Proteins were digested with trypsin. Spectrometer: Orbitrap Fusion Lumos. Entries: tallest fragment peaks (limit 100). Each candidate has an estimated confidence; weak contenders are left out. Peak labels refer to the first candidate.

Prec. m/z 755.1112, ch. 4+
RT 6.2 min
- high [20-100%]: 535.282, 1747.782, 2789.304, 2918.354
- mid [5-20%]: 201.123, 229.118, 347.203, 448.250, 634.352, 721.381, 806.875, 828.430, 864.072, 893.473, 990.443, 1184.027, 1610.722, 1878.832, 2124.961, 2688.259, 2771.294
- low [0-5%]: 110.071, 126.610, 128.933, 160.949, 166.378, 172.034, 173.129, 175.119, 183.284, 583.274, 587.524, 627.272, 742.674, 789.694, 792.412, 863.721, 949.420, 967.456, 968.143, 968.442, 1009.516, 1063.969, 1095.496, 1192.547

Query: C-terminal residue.
R (arginine).

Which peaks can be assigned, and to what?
{"110.071": "immonium H", "175.119": "y1", "201.123": "a2", "229.118": "b2", "347.203": "y3", "448.250": "y4", "535.282": "y5", "634.352": "y6", "721.381": "y7", "742.674": "b19³⁺", "792.412": "y8", "893.473": "y9", "990.443": "y18²⁺", "1095.496": "y20²⁺", "1184.027": "b21-NH3²⁺", "1192.547": "b21²⁺", "1610.722": "y15", "1747.782": "y16", "1878.832": "y17", "2124.961": "b18", "2688.259": "y24", "2771.294": "y25-H2O", "2789.304": "y25", "2918.354": "y26"}

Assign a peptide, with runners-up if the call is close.
VETVNREPLTMHSDREDDTASVSTATR (prob. 99%)

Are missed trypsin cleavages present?
Number missed: 2, directly after R6 and R15.

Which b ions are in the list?
b2, b18, b19 and b21.